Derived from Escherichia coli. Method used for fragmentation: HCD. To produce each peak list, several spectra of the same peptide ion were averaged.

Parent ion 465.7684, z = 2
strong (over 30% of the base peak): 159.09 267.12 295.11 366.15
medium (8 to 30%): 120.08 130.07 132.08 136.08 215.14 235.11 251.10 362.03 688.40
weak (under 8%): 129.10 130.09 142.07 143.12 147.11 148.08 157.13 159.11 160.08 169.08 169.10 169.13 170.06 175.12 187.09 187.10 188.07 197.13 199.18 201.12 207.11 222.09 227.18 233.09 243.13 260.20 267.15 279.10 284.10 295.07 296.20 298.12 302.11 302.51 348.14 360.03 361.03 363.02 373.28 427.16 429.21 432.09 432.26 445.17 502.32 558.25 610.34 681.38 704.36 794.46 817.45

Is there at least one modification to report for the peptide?
No modification to report.

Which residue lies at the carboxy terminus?
It is lysine (K).

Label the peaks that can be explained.
y1-H2O (129.10); y1-NH3 (130.09); y1 (147.11); imm(W) (159.09); a2 (215.14); b2 (243.13); y2 (260.20); y3 (373.28); int(EWE-H2O) (427.16); b3 (429.21); int(EWE) (445.17); y4 (502.32); int(EWEI) (558.25); y5 (688.40); y6 (817.45)

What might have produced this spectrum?
LEWEILK, 0.99